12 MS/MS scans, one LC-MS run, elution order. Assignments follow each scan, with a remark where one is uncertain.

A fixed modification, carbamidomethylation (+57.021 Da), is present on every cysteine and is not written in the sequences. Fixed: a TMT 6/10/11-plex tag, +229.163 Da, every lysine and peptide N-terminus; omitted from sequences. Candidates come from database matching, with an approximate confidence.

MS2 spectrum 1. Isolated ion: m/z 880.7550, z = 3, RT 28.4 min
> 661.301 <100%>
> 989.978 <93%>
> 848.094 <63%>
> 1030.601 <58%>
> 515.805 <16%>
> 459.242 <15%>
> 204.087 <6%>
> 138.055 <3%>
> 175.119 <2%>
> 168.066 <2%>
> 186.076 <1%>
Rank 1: NDSDPTY(ph)GQQGHPNTWKR isolated at M+1
Estimated probability: 0.55
Interpreted peaks:
  661.301 b4
  989.978 y14++
  1030.601 y6
  515.805 y6++
  459.242 b2
  175.119 y1

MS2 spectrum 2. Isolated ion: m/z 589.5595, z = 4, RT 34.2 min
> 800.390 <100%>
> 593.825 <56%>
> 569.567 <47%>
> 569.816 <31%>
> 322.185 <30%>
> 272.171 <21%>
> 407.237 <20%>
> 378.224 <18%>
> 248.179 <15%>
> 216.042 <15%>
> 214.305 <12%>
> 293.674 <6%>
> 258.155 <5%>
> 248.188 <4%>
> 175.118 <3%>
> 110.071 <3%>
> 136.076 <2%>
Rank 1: SARPGGLGSSSLY(ph)GLGASRPR
Estimated probability: 0.55
Not ruled out: SARPGGLGS(ph)SSLYGLGASRPR (prob. 0.10); SARPGGLGSS(ph)SLYGLGASRPR (prob. 0.10); SARPGGLGSSS(ph)LYGLGASRPR (prob. 0.10)
Positional isomers that this scan does not fully resolve.
Interpreted peaks for the first candidate:
  800.390 b14++
  593.825 b11++
  322.185 y6++
  272.171 y2
  407.237 y8++
  378.224 b6++
  216.042 immonium Y(ph)
  293.674 y5++
  258.155 y4++
  175.118 y1
  136.076 immonium Y

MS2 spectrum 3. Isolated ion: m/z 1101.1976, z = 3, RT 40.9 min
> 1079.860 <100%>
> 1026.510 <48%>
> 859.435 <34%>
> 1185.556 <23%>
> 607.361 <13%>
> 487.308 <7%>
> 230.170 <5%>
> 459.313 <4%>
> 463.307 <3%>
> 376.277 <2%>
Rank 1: TGVAGEDM(ox)QDNSGTY(ph)GKIWEGSSK isolated at M+1
Estimated probability: 0.70
Not ruled out: TGVAGEDM(ox)QDNS(ph)GTYGKIWEGSSK isolated at M+1 (prob. 0.10); TGVAGEDM(ox)QDNSGT(ph)YGKIWEGSSK isolated at M+1 (prob. 0.05)
Positional isomers that this scan does not fully resolve.
Interpreted peaks for the first candidate:
  1026.510 y14++
  859.435 b7
  1185.556 b10-CH4SO
  607.361 y4
  487.308 b3
  230.170 intact tag
  459.313 a3
  463.307 y2
  376.277 y1

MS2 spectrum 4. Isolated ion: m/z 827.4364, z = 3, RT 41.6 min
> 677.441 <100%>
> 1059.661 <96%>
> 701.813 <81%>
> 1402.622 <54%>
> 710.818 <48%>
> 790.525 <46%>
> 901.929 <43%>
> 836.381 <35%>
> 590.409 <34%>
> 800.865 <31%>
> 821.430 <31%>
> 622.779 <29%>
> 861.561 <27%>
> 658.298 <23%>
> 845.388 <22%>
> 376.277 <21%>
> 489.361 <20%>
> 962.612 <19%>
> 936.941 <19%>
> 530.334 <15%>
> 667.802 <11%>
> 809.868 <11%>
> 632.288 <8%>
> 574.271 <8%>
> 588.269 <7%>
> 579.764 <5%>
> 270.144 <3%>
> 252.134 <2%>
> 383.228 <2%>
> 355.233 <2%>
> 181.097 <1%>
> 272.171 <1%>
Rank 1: SGRDY(ph)STVSASPTALSTLK isolated at M+1
Estimated probability: 0.98
Interpreted peaks:
  677.441 y4
  1059.661 y8
  701.813 b11-H2O++
  1402.622 b11-H2O
  710.818 b11++
  790.525 y5
  901.929 b15++
  836.381 b14-H2O++
  590.409 y3
  800.865 b13-H2O++
  821.430 precursor-NH3+++
  622.779 b9-H2O++
  861.561 y6
  658.298 b10-H2O++
  845.388 b14++
  376.277 y1
  489.361 y2
  962.612 y7
  936.941 b16-NH3++
  809.868 b13++
  588.269 b8++
  270.144 internal PTA
  252.134 internal PTA-H2O
  383.228 internal PTAL

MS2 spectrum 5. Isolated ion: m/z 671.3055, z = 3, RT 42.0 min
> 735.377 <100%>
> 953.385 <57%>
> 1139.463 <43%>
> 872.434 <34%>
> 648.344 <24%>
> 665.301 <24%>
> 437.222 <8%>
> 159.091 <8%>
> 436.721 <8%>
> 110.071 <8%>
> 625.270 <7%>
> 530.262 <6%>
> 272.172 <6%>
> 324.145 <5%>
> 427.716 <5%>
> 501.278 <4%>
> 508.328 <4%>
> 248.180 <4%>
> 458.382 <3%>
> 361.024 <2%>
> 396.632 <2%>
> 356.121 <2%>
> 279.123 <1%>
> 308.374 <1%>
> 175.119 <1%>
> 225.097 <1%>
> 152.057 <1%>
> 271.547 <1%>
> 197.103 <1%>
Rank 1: YTY(ph)SEWHSFTQPR isolated at M+1
Estimated probability: 0.50
Not ruled out: Y(ph)TYSEWHSFTQPR isolated at M+1 (prob. 0.45)
Positional isomers that this scan does not fully resolve.
Interpreted peaks for the first candidate:
  735.377 y6
  953.385 b5
  1139.463 b6
  872.434 y7
  648.344 y5
  437.222 y7++ 13C
  159.091 immonium W
  436.721 y7++
  110.071 immonium H
  272.172 y2
  324.145 internal WH
  427.716 y7-H2O++
  501.278 y4
  175.119 y1
  225.097 internal HS
  197.103 internal HS-CO

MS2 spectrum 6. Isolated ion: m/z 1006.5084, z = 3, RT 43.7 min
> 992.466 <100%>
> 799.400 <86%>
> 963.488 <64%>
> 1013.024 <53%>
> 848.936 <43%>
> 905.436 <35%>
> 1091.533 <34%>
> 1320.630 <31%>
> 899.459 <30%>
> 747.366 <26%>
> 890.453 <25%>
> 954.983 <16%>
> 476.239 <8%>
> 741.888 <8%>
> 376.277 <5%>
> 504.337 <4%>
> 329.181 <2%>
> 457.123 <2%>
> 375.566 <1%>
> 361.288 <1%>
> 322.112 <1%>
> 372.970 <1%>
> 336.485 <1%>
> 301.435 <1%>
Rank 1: MDKNASTFEDVTQVSSAY(ph)QK isolated at M+1
Estimated probability: 0.99
Interpreted peaks:
  992.466 y6
  799.400 b10++
  963.488 b13++
  1013.024 b14++
  848.936 b11++
  905.436 y5
  1091.533 y7
  1320.630 y9
  899.459 b12++
  747.366 y3
  890.453 b12-H2O++
  954.983 b13-NH3++
  476.239 b2
  741.888 b9++
  376.277 y1
  504.337 y2
  329.181 internal VTQ

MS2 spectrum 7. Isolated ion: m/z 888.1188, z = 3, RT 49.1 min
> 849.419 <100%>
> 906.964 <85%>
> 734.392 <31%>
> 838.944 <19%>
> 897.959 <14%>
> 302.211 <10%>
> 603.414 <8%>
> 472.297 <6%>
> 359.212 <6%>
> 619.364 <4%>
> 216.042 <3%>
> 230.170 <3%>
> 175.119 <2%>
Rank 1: ELFDDPSY(ph)VNVQNLDKAR isolated at M+1
Estimated probability: 0.80
Not ruled out: ELFDDPS(ph)YVNVQNLDKAR isolated at M+1 (prob. 0.10)
Positional isomers that this scan does not fully resolve.
Interpreted peaks for the first candidate:
  849.419 b5
  906.964 y13++
  734.392 b4
  897.959 y13-H2O++
  302.211 y3++
  603.414 y3
  472.297 b2
  359.212 b1
  619.364 b3
  216.042 immonium Y(ph)
  230.170 intact tag
  175.119 y1

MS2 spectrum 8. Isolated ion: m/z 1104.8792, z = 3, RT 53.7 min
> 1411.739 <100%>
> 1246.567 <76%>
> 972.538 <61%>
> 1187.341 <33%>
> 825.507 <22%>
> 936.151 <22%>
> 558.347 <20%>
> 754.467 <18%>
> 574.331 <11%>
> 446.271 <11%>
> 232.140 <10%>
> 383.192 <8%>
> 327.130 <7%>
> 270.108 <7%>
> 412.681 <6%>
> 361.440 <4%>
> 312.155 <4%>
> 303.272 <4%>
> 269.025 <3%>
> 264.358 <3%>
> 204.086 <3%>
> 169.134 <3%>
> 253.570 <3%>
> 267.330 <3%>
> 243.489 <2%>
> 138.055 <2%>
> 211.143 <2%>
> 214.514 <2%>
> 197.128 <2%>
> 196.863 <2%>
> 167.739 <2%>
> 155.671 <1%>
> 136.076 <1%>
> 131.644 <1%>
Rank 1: TVQPVAM(ox)GPDGLPVDASSVSNNY(ph)IQTLGR isolated at M+1
Estimated probability: 0.65
Not ruled out: TVQPVAM(ox)GPDGLPVDASSVS(ph)NNYIQTLGR isolated at M+1 (prob. 0.10); TVQPVAM(ox)GPDGLPVDASS(ph)VSNNYIQTLGR isolated at M+1 (prob. 0.10); TVQPVAM(ox)GPDGLPVDAS(ph)SVSNNYIQTLGR isolated at M+1 (prob. 0.05)
Positional isomers that this scan does not fully resolve.
Interpreted peaks for the first candidate:
  1411.739 b12
  972.538 b7
  825.507 b6
  558.347 b3
  754.467 b5
  574.331 y5
  446.271 y4
  232.140 y2
  383.192 internal PDGL
  327.130 internal GPDG
  270.108 internal GPD
  312.155 internal PVD
  169.134 internal PV-CO
  211.143 internal LP
  197.128 internal PV
  136.076 immonium Y

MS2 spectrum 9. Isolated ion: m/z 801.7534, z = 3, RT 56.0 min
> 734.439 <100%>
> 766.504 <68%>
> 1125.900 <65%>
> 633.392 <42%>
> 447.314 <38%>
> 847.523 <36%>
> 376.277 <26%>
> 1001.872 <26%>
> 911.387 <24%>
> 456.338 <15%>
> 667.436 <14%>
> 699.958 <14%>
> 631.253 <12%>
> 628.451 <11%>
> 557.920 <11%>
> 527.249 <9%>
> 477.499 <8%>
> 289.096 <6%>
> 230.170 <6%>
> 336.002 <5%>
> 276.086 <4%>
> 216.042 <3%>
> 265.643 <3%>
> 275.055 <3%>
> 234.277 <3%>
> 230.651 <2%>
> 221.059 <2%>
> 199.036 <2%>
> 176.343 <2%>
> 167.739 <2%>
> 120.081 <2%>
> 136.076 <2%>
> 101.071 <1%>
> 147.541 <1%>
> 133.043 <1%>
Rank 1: LLGPGVNY(ph)SGCQITWAK isolated at M+1
Estimated probability: 0.80
Not ruled out: LLGPGVNYS(ph)GCQITWAK isolated at M+1 (prob. 0.15)
Positional isomers that this scan does not fully resolve.
Interpreted peaks for the first candidate:
  734.439 y4
  766.504 b6
  633.392 y3
  447.314 y2
  847.523 y5
  376.277 y1
  456.338 b2
  667.436 b5
  289.096 internal CQ
  230.170 intact tag
  216.042 immonium Y(ph)
  136.076 immonium Y
  101.071 immonium Q
  133.043 immonium C(cam)

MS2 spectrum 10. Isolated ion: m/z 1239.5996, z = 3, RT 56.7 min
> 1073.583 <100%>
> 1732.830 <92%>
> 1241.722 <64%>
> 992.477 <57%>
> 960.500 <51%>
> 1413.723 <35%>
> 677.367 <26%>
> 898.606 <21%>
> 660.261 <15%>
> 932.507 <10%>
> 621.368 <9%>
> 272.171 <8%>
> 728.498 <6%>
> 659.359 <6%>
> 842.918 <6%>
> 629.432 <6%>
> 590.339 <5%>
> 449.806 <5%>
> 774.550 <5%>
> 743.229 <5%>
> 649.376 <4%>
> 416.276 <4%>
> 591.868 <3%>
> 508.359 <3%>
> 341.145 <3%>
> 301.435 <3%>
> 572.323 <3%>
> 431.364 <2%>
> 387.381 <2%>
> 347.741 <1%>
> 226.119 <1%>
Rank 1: SVSSSPWLPQDGFDPSDY(ph)AEPMDAVVKPR isolated at M+1
Estimated probability: 0.85
Interpreted peaks:
  1073.583 b8
  1732.830 b14
  1241.722 y9
  992.477 y15++
  960.500 b7
  1413.723 b11
  677.367 b5
  898.606 y6
  660.261 internal PQDGFD
  932.507 a7
  621.368 y9++
  272.171 y2
  728.498 y4
  659.359 b5-H2O
  842.918 y12++
  629.432 y3
  590.339 b4
  449.806 y6++
  743.229 internal PSDY(ph)AE
  649.376 a5
  416.276 b2
  341.145 internal PQD
  572.323 b4-H2O
  226.119 internal PQ

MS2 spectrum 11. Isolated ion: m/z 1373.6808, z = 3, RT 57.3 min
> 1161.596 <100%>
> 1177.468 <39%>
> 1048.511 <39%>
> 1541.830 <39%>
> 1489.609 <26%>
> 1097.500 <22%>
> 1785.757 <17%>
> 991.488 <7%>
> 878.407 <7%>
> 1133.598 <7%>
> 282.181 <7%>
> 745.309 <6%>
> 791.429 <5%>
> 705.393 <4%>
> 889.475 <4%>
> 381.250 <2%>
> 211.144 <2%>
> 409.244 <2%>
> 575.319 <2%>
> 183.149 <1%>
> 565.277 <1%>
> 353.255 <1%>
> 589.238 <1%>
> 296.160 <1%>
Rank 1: ENSGSSSIGIPIAVPTPSPPTIGPAAPGSAPGSQY(ph)GTMTR isolated at M+2
Estimated probability: 0.90
Interpreted peaks:
  1161.596 b10
  1177.468 y10
  1048.511 b9
  1541.830 b14
  1489.609 y14
  1097.500 y22++
  1785.757 y18
  991.488 b8
  878.407 b7
  1133.598 a10
  282.181 internal PIA
  745.309 y14++
  381.250 internal IGIP
  211.144 internal IP
  409.244 internal PPTI
  183.149 internal IP-CO
  565.277 y5
  589.238 y10++
  296.160 internal PTP

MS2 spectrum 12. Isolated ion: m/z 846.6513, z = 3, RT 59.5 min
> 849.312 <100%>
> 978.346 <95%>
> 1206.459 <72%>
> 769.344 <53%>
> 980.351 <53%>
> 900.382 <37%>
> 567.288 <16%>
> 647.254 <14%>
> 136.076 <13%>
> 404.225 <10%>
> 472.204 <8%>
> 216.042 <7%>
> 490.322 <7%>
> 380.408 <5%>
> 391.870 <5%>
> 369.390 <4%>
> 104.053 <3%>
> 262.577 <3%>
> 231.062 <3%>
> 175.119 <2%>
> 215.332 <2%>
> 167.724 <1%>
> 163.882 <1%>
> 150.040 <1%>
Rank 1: SMGY(ph)DDLDYGMMSDY(ph)GTAR isolated at M+1
Estimated probability: 0.55
Not ruled out: SMGY(ph)DDLDY(ph)GMMSDYGTAR isolated at M+1 (prob. 0.30)
Positional isomers that this scan does not fully resolve.
Interpreted peaks for the first candidate:
  849.312 y7
  978.346 b6
  1206.459 b8
  980.351 y8
  647.254 y5
  136.076 immonium Y
  404.225 y4
  216.042 immonium Y(ph)
  104.053 immonium M
  231.062 internal DD
  175.119 y1

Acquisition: The biological source of the sample is Homo sapiens. Sample details: material: KRAS G12C lung cancer cell lines; genotype: KRAS G12C; extract: phosphotyrosine peptide enrichment (anti-pY-1000 and IMAC). The protein sample was treated with trypsin for digestion. Spectra from Q Exactive.